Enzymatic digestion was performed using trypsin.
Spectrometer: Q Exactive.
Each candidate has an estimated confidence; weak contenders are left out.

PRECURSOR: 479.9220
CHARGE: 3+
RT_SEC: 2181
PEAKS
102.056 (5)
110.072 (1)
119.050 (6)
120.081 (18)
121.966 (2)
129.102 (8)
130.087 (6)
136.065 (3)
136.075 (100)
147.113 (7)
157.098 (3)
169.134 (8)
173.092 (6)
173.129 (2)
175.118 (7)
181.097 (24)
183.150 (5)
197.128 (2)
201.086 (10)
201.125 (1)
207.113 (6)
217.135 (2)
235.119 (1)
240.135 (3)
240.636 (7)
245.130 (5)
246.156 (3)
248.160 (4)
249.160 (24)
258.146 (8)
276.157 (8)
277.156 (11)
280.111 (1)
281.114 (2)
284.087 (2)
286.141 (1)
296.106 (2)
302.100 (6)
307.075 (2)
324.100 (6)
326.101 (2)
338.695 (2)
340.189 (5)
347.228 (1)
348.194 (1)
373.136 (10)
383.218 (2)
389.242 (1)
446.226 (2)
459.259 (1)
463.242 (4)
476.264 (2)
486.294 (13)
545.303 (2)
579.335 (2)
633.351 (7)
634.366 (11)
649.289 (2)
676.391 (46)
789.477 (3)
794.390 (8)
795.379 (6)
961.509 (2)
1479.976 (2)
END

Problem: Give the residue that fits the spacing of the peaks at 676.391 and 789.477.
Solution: The two peaks differ by 113.086; this matches leucine or isoleucine (L/I), residue mass 113.084.

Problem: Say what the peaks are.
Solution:
| m/z | ion |
|---|---|
| 175.118 | y1 |
| 246.156 | y2 |
| 383.218 | y3 |
| 240.636 | y4^2 |
| 579.335 | y5 |
| 676.391 | y6 |
| 338.695 | y6^2 |
| 789.477 | y7 |
| 961.509 | y9 |
| 277.156 | b2 |
| 348.194 | b3 |
| 649.289 | b6 |
| 463.242 | y4-17 |
| 249.160 | a2 |
| 169.134 | PV-28 internal |
| 173.092 | AE-28 internal |
| 197.128 | PV internal |
| 201.086 | AE internal |
| 235.119 | PH internal |
| 284.087 | EGD-18 internal |
| 286.141 | GDI internal |
| 302.100 | EGD internal |
| 373.136 | AEGD internal |
| 102.056 | imm E |
| 110.072 | imm H |
| 136.075 | imm Y |

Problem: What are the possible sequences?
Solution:
* LYAEGDIPVPHAR	almost certain

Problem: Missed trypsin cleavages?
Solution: Missed cleavages: none.

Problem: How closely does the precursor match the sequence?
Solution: That is an error of +2.1 ppm, since the calculated m/z is 479.9210.

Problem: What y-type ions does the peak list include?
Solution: y1, y2, y3, y4, y5, y6, y7 and y9.